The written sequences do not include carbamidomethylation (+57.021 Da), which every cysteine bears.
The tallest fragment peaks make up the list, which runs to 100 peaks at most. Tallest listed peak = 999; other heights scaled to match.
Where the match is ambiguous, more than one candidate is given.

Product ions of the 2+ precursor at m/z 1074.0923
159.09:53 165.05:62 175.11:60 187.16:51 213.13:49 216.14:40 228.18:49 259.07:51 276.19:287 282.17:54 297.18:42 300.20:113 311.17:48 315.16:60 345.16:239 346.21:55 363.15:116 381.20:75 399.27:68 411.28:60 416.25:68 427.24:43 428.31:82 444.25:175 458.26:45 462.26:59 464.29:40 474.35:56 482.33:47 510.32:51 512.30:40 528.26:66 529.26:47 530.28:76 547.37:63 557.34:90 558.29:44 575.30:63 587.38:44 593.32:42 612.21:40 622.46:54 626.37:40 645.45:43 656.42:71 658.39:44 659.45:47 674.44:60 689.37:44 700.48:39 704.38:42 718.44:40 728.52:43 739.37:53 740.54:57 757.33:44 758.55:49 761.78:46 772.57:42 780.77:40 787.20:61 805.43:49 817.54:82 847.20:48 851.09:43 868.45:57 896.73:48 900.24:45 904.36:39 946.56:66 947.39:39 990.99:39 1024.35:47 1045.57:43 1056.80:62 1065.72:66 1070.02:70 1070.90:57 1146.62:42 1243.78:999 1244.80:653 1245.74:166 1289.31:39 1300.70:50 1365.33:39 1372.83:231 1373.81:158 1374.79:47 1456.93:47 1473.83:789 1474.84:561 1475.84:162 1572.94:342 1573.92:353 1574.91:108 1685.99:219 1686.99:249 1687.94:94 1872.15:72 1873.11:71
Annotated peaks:
* 175.11 = y1
* 474.35 = y4
* 587.38 = y5
* 817.54 = y7
* 946.56 = y8
* 1045.57 = y9
* 1146.62 = y10
* 1243.78 = y11
* 622.46 = y11(2+)
* 1372.83 = y12
* 1473.83 = y13
* 1572.94 = y14
* 1685.99 = y15
* 1872.15 = y17
* 276.19 = b2
* 363.15 = b3
* 462.26 = b4
* 575.30 = b5
* 674.44 = b6
* 259.07 = b2-NH3
* 345.16 = b3-H2O
* 444.25 = b4-H2O
* 557.34 = b5-H2O
* 656.42 = b6-H2O
* 758.55 = b7-NH3
* 547.37 = a5
* 947.39 = y8 M+1
* 1244.80 = y11 M+1
* 1373.81 = y12 M+1
* 1474.84 = y13 M+1
* 1573.92 = y14 M+1
* 1686.99 = y15 M+1
* 1873.11 = y17 M+1
Ranking:
1. FQSVLVTEPTVEETISVLR (90%)
Modified residues: none
Explained intensity: 63%
Cleavages seen: 14 of 18
From protein: ATP-dependent Clp protease subunit, heat shock protein 78 (HSP78), putative (10C8.315, Q587G1)
Neutral mass: 2146.170 Da

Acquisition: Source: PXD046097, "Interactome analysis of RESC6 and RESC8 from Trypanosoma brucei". Sample: Trypanosoma brucei. The protease here was trypsin. Precursors were fragmented using HCD; instrument: Orbitrap Fusion Lumos. Expect fragment mass errors of up to 0.5 m/z.